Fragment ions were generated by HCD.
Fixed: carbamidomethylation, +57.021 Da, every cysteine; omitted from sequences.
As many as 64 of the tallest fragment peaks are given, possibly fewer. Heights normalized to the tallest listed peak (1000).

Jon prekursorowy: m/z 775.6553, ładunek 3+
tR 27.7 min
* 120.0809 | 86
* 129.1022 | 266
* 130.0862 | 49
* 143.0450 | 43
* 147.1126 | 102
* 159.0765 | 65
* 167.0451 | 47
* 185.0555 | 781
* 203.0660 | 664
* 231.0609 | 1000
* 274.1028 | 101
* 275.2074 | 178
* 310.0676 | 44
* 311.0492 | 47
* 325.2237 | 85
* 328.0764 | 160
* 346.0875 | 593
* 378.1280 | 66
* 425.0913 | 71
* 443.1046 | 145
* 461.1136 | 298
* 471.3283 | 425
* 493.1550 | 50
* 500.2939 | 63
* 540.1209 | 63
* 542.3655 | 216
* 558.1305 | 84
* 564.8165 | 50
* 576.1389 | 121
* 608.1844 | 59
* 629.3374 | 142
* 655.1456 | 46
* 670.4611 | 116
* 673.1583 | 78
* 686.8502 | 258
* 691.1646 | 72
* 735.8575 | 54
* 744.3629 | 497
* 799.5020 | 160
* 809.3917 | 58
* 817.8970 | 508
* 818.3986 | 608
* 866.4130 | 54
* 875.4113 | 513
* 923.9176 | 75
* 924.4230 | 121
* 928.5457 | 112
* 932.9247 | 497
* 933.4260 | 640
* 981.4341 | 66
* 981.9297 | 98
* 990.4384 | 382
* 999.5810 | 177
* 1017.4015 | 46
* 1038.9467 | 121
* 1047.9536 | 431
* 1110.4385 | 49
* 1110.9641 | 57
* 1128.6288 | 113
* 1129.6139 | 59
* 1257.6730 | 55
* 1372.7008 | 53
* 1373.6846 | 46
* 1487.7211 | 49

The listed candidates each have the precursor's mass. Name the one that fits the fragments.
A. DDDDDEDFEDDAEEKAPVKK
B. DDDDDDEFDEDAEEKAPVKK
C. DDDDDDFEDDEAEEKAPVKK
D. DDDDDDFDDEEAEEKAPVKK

D, i.e. DDDDDDFDDEEAEEKAPVKK.

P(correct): 0.99
Marked peaks: imm F (120.0809), y1-H2O (129.1022), y1-NH3 (130.0862), y1 (147.1126), a2 (203.0660), b2 (231.0609), y2 (275.2074), int PVK (325.2237), b3-H2O (328.0764), b3 (346.0875), int DDF (378.1280), b4-H2O (443.1046), b4 (461.1136), y4 (471.3283), int DDDF (493.1550), y9++ (500.2939), y5 (542.3655), b5-H2O (558.1305), y10++ (564.8165), b5 (576.1389), y11++ (629.3374), y6 (670.4611), b6-H2O (673.1583), y12++ (686.8502), b6 (691.1646), y13-NH3++ (735.8575), y13++ (744.3629), y7 (799.5020), y14-NH3++ (809.3917), y14++ (817.8970), y14++ isotope (818.3986), y15-H2O++ (866.4130), y15++ (875.4113), y16-H2O++ (923.9176), y16-H2O++ isotope (924.4230), y8 (928.5457), y16++ (932.9247), y16++ isotope (933.4260), y17-H2O++ (981.4341), y17-NH3++ (981.9297), y17++ (990.4384), y9 (999.5810), y18-H2O++ (1038.9467), y18++ (1047.9536), y10 (1128.6288), y11 (1257.6730), y12 (1372.7008), y13 (1487.7211)